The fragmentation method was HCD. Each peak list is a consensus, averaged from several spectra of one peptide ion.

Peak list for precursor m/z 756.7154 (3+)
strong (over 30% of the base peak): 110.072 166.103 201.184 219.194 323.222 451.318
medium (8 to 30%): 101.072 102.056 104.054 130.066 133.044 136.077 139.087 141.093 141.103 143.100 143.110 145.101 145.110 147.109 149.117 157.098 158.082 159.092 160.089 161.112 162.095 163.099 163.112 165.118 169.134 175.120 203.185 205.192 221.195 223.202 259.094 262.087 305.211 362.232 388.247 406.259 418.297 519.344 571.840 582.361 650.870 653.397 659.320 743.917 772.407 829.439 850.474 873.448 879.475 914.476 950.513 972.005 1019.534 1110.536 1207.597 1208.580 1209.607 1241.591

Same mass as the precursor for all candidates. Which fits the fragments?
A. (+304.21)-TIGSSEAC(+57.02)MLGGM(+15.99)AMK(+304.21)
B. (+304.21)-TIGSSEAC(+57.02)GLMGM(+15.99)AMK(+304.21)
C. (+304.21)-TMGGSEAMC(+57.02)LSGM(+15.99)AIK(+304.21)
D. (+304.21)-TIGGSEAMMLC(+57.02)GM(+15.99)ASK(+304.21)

A

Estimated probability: 98%
Assignments:
m/z 451.318: y1
m/z 133.044: immonium C(cam)
m/z 104.054: immonium M
m/z 305.211: cleaved tag
m/z 1110.536: b8
m/z 950.513: b7
m/z 582.361: y2
m/z 879.475: b6
m/z 406.259: b1
m/z 850.474: y6-CH4SO
m/z 102.056: immonium E
m/z 1241.591: b9
m/z 653.397: y3
m/z 914.476: y6
m/z 519.344: b2